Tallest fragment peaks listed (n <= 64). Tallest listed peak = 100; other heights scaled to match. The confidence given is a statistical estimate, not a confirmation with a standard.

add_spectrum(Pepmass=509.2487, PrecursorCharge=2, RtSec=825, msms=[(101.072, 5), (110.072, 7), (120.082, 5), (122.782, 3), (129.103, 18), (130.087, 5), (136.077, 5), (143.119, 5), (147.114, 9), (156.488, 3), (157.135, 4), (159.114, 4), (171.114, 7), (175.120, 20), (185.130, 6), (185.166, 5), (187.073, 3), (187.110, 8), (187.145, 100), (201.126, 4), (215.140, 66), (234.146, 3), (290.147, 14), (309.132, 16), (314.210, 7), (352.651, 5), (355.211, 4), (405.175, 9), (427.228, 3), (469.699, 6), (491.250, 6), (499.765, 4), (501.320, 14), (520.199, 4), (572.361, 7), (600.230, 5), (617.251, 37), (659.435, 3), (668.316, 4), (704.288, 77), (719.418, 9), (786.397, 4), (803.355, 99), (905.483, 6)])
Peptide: TLVSPDDDR
Estimated probability: 0.99
Monoisotopic mass: 1016.4775 Da | Precursor error: +5.3 ppm | Bonds covered: 7 of 8 | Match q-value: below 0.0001 | Order taken from the database: T1-L2
Peak assignments: 159.114: int. VS-CO, 175.120: y1, 187.110: int. VS, 187.145: a2, 215.140: b2, 290.147: y2, 309.132: y5^2, 314.210: b3, 352.651: y6^2, 405.175: y3, 520.199: y4, 600.230: y5-NH3, 617.251: y5, 704.288: y6, 803.355: y7

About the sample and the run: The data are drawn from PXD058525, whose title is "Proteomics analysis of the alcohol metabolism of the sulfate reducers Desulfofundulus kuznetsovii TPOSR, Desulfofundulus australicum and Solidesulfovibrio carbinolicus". Sample details: material: cells; genotype: wild type; treatment: electron donor: methanol; dose: 20 mM; medium: sulfate basal medium with cobalt and vitamin B12; time: mid-exponential phase. Digest: trypsin. Instrument = Orbitrap Exploris 480; fragmentation = HCD.